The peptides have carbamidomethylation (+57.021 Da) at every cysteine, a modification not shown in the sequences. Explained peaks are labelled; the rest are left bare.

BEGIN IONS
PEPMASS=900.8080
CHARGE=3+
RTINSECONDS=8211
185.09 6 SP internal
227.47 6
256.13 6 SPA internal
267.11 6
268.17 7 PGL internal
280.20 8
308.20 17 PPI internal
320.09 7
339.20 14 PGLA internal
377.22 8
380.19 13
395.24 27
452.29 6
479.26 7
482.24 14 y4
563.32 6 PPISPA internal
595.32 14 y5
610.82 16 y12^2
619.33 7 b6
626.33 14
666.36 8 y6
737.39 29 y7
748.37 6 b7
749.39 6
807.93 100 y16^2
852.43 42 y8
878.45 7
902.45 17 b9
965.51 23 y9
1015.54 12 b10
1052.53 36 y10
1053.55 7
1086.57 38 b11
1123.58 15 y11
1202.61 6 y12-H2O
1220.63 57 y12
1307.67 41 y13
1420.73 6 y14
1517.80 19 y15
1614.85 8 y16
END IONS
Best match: IAMGFVEPGLAPPISPASLDAALSGYR, 99%
PTMs: none
Precursor mass error: +1.1 ppm
Bonds covered: 17 of 26
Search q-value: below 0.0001
Organism: Paracoccus denitrificans
Residues the ladder does not order: I1-V6, P8-G9, S24-R27

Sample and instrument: The sample material stems from Paracoccus denitrificans PD1222. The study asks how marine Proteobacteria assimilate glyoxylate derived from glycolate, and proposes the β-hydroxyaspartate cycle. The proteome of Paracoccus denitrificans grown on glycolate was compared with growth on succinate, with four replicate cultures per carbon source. Recorded for this sample: strain: PD1222; material: cells; time: mid-exponential phase; extract: SDS lysate, tryptic peptides (SP3). The enzyme used for digestion was trypsin. Run on Q Exactive.